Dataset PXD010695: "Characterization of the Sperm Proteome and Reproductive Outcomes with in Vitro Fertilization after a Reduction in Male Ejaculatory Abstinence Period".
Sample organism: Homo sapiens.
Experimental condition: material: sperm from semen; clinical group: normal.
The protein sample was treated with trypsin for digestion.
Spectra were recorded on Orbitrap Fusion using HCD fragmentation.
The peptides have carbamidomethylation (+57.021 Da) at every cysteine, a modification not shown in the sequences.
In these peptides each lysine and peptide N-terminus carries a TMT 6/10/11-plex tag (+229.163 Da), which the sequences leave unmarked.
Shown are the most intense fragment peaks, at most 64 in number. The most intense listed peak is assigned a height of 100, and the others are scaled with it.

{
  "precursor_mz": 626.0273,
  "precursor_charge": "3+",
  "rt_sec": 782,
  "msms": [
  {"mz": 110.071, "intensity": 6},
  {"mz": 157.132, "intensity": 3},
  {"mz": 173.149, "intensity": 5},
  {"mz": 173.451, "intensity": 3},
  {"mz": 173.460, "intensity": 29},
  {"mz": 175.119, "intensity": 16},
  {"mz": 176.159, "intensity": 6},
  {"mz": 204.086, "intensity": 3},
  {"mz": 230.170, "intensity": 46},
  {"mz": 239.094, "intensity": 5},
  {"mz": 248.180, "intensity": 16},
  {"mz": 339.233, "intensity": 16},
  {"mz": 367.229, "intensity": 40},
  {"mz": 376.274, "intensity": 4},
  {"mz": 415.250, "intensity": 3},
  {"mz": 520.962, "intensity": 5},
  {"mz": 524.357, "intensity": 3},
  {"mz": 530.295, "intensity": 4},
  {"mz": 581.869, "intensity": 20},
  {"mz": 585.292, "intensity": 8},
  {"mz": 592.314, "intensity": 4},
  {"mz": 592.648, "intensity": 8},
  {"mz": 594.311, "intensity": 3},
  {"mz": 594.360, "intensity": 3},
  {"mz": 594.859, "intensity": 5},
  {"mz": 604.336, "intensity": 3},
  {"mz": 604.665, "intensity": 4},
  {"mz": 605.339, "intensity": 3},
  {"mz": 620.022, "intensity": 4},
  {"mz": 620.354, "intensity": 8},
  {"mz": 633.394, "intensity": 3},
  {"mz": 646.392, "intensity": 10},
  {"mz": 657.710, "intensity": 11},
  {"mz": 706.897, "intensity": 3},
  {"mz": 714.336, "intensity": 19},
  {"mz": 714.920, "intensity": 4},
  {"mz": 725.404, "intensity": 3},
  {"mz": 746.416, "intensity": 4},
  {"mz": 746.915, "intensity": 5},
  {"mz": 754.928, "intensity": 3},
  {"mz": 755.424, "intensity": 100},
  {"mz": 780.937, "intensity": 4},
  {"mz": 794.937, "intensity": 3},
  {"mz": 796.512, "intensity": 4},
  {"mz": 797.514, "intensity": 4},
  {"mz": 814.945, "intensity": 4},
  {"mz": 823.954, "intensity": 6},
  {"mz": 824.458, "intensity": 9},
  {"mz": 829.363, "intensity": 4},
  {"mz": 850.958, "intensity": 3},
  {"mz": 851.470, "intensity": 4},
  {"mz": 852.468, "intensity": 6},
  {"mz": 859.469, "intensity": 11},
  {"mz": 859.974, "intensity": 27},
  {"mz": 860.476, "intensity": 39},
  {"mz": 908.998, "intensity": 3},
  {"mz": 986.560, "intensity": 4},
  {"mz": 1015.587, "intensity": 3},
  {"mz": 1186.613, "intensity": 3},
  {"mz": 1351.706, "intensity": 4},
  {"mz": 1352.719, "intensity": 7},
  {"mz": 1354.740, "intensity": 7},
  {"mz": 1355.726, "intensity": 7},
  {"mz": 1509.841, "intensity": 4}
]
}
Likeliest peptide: HPLIKDEHCIR
Confidence: very high, 99%
Chemical formula: C77[13C]8H140N22[15N]2O21S
Theoretical neutral mass: 1875.0555 Da
Precursor mass error: +2.5 ppm
Explained intensity: 55%
Backbone bonds with an ion: 9 of 10
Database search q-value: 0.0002
Taxon: Homo sapiens
Assignments: 110.071 -> H immonium; 175.119 -> y1; 230.170 -> tag ion; 339.233 -> a1; 367.229 -> b1; 524.357 -> b5++; 581.869 -> b6++; 585.292 -> y4; 620.022 -> prec-H2O+++; 620.354 -> prec-NH3+++; 646.392 -> b7++; 706.897 -> y9++; 714.336 -> y5; 714.920 -> b8++; 746.416 -> y10-H2O++; 746.915 -> y10-NH3++; 755.424 -> y10++; 794.937 -> b9++; 796.512 -> internal-PLIKD; 797.514 -> internal-PLIKD 13C; 829.363 -> y6; 851.470 -> b10++; 1186.613 -> y7; 1509.841 -> y10